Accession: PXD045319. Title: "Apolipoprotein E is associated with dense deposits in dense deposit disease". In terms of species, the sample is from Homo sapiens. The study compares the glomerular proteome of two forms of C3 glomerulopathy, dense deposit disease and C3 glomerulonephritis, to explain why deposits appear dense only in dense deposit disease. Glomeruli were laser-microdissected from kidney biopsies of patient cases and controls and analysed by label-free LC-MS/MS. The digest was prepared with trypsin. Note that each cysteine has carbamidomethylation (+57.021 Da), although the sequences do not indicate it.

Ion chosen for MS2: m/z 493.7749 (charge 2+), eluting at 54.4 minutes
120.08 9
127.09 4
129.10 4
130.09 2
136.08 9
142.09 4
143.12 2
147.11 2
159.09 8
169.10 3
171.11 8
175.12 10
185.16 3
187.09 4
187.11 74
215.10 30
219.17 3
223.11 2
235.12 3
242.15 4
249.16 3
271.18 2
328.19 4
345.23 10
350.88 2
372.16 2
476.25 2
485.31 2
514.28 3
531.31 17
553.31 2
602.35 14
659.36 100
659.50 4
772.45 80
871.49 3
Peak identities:
y1 +R 175.12
y3 +GL 345.23
y4 +W 531.31
y5 +A 602.35
y6 +G 659.36
y7 +L 772.45
b2 +DV 215.10
b3 +L 328.19
y2-NH3 271.18
y4-NH3 514.28
a2 187.11
int(LG-CO) 143.12
int(LG) 171.11
int(LGA) 242.15
int(GAWG) 372.16
Imm-W 159.09
Rank 1: DVLGAWGLR (99%)
Elemental formula: C45H71N13O12; Calculated monoisotopic mass: 985.5345 Da; Mass error: +0.7 ppm; Matched intensity: 84%; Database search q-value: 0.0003; Protein match: Dendrin (DDN, O94850); Protein positions: 280-288; Taxon: Homo sapiens